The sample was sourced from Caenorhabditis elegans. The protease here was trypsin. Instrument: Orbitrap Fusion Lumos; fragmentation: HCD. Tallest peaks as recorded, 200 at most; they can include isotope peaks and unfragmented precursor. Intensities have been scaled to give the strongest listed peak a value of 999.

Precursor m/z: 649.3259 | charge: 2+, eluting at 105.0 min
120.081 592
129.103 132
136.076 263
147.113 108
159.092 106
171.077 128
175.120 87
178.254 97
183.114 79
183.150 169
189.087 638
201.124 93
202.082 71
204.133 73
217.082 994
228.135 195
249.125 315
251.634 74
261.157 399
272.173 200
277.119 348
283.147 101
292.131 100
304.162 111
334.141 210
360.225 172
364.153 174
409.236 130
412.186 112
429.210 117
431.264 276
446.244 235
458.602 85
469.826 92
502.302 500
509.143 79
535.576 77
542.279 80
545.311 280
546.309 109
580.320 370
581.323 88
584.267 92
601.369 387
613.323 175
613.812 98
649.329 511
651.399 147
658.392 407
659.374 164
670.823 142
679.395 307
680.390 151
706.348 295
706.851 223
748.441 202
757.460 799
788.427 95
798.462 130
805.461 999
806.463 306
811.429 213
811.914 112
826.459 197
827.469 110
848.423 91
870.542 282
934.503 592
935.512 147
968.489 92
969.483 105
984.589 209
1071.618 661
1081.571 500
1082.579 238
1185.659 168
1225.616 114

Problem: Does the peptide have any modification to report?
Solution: Negative.

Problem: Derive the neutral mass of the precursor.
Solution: 1296.637 Da. Working: subtract the proton mass 1.00728 from the m/z, then multiply by 2.

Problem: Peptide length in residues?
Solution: 12 residues in total.

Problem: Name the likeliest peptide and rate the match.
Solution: SEFEGFVAAVNK
Estimated probability: 0.99
Other contenders: none in contention

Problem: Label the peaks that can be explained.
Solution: 147.113 (y1), 261.157 (y2), 360.225 (y3), 431.264 (y4), 502.302 (y5), 601.369 (y6), 748.441 (y7), 805.461 (y8), 934.503 (y9), 1081.571 (y10), 217.082 (b2), 364.153 (b3), 129.103 (y1-H2O), 788.427 (y8-NH3), 189.087 (a2), 649.329 (prec^2+), 249.125 (int EF-CO), 277.119 (int EF), 334.141 (int FEG), 120.081 (F immonium), 806.463 (y8 M+1), 935.512 (y9 M+1), 1082.579 (y10 M+1)
Apparently also in the isolation window: INSNLVLEQLR/2 at m/z 649.87, with 175.120 (y1), 228.135 (b2), 429.210 (b4), 658.392 (y5), 757.460 (y6), 870.542 (y7), 984.589 (y8), 1071.618 (y9), 1185.659 (y10)